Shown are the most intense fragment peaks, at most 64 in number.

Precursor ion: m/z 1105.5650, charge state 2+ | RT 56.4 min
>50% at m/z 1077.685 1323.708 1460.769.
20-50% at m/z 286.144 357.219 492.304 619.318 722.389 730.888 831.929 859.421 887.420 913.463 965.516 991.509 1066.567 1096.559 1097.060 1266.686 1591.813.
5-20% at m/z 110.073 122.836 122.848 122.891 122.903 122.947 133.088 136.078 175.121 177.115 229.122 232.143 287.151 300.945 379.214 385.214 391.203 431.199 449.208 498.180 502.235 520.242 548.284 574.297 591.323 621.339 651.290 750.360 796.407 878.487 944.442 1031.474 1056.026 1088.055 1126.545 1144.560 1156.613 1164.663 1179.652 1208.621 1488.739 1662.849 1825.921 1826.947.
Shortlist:
#1 VEGVYAMHGSLTSGVTELFGR (confidence 0.99)
Mods: none; Molecular formula: C97H152N26O31S; Monoisotopic mass: 2209.0838 Da; Precursor error: +14.3 ppm; Matched intensity: 77%; Backbone bonds with an ion: 19 of 20; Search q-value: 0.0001; Measured neutral mass: 2209.115 Da; Order not shown by the fragments: G14-V15
Interpreted peaks:
110.073 imm. H
136.078 imm. Y
175.121 y1+
229.122 b2+
232.143 y2+
286.144 b3+
357.219 a4+
379.214 y3+
385.214 b4+
391.203 internal-GVYA
449.208 internal-EGVY
492.304 y4+
548.284 b5+
591.323 a6+
619.318 b6+
621.339 y5+
722.389 y6+
730.888 y14++
750.360 b7+
796.407 y15++
831.929 y16++
859.421 a8+
878.487 y8+
887.420 b8+
913.463 y17++
944.442 b9+
965.516 y9+
991.509 y19++
1031.474 b10+
1056.026 y20++
1066.567 y10+
1096.559 precursor-H2O++
1097.060 precursor-NH3++
1126.545 b11-H2O+
1144.560 b11+
1179.652 y11+
1266.686 y12+
1323.708 y13+
1460.769 y14+
1488.739 b15+
1591.813 y15+
1662.849 y16+
1825.921 y17+

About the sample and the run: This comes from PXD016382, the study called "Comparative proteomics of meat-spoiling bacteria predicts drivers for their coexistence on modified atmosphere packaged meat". Proteins were subjected to digestion with trypsin. Instrument: Q Exactive HF-X, HCD.